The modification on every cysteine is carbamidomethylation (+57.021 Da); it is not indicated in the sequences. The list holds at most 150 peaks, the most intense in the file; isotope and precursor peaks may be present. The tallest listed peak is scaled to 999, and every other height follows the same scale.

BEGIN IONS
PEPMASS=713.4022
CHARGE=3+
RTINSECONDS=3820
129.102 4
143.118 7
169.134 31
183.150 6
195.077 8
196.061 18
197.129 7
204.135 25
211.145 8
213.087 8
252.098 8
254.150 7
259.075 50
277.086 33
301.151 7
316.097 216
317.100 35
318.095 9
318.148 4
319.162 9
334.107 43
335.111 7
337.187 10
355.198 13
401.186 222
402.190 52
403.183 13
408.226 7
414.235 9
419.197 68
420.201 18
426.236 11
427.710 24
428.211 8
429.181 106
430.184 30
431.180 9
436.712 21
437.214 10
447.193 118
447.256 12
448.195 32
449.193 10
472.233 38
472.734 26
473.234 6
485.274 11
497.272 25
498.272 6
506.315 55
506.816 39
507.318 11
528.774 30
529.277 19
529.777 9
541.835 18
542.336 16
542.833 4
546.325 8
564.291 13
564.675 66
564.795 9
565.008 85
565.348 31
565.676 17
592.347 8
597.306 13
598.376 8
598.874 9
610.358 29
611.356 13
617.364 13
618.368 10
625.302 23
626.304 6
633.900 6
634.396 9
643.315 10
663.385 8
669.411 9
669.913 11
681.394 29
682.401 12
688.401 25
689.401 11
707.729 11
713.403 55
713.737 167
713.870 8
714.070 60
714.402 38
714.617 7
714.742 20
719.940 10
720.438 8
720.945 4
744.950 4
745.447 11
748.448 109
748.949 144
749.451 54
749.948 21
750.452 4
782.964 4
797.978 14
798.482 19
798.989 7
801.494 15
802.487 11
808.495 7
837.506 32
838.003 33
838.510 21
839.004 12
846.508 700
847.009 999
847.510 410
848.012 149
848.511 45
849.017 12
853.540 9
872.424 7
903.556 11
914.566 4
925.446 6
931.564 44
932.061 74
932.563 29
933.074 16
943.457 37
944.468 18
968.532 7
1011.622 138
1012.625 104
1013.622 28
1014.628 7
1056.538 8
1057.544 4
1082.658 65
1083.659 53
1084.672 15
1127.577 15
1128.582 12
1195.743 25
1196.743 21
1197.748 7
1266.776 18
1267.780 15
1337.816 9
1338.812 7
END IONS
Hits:
* EM[Oxidation]GLPVGTAAIAPIIAAVKDGK (99%)
Modified residues: oxidation on M2
Molecular formula: C95H164N24O29S
Theoretical neutral mass: 2137.1817 Da
Mass error: +1.4 ppm
Bonds covered: 19 of 21
From protein: Zinc phosphodiesterase ELAC protein 2 (ELAC2, Q9BQ52)
Location: 261-282
Protein's organism: Homo sapiens
Peak identities: y18++ iso1 = 847.009, y18++ = 846.508, y18++ iso2 = 847.510, b3-H2O+ = 316.097, y18++ iso3 = 848.012, y16++ iso1 = 748.949, y10+ = 1011.622, b4+ = 447.193, y16++ = 748.448, b4-H2O+ = 429.181, y10+ iso1 = 1012.625, y20++ iso1 = 932.061, a4+ = 419.197, y11+ = 1082.658, y10++ = 506.315, prec+++ = 713.403, y16++ iso2 = 749.451, y11+ iso1 = 1083.659, b2-H2O+ = 259.075, y20++ = 931.564, b3+ = 334.107, y10++ iso1 = 506.816, b10+ = 943.457, b3-H2O+ iso1 = 317.100, b2+ = 277.086, y18-H2O++ iso1 = 838.003, b4+ iso1 = 448.195, y18-H2O++ = 837.506, int(PV-CO) = 169.134, b4-H2O+ iso1 = 430.184, y20++ iso2 = 932.563, y10+ iso2 = 1013.622, y12+ = 1195.743, int(PVGTAA) = 497.272, y7+ = 688.401, y2+ = 204.135, b6-H2O+ = 625.302, y18-H2O++ iso2 = 838.510, y16++ iso3 = 749.948, y12+ iso1 = 1196.743, y17++ iso1 = 798.482, b10+ iso1 = 944.468, y11++ = 541.835, a4+ iso1 = 420.201, y13+ = 1266.776, y11++ iso1 = 542.336, b12+ = 1127.577, y8+ = 801.494, y13+ iso1 = 1267.780, y17++ = 797.978, y6+ = 617.364, int(PVGT) = 355.198, y4+ = 447.256, b12+ iso1 = 1128.582, prec-NH3+++ = 707.729, y10++ iso2 = 507.318, y14++ iso1 = 669.913, y7+ iso1 = 689.401, int(PVGTA) = 426.236, y15++ = 719.940, b6+ = 643.315, y6+ iso1 = 618.368, y14++ = 669.411, y3+ = 319.162, y13++ iso1 = 634.396, int(AVKD) = 414.235, y12++ iso1 = 598.874, y14+ = 1337.816, b11+ = 1056.538, y5+ = 546.325, b2-CH4SO+ = 213.087, y15++ iso1 = 720.438, y12++ = 598.376, int(LP) = 211.145, y12+ iso2 = 1197.748, y3-H2O+ = 301.151, b9+ = 872.424, int(PV) = 197.129, int(PVG) = 254.150, y10+ iso3 = 1014.628, b3+ iso1 = 335.111, y14+ iso1 = 1338.812, y17++ iso2 = 798.989, int(LP-CO) = 183.150, b6-H2O+ iso1 = 626.304, int(PVGTAA) iso1 = 498.272, b10-H2O+ = 925.446, y13++ = 633.900, y9+ = 914.566, b11+ iso1 = 1057.544, int(M[Oxidation]GL) = 318.148, y15++ iso2 = 720.945, y1-H2O+ = 129.102, y11++ iso2 = 542.833

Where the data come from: Species of origin: Homo sapiens. Digest: trypsin. The experiment used HCD for fragmentation.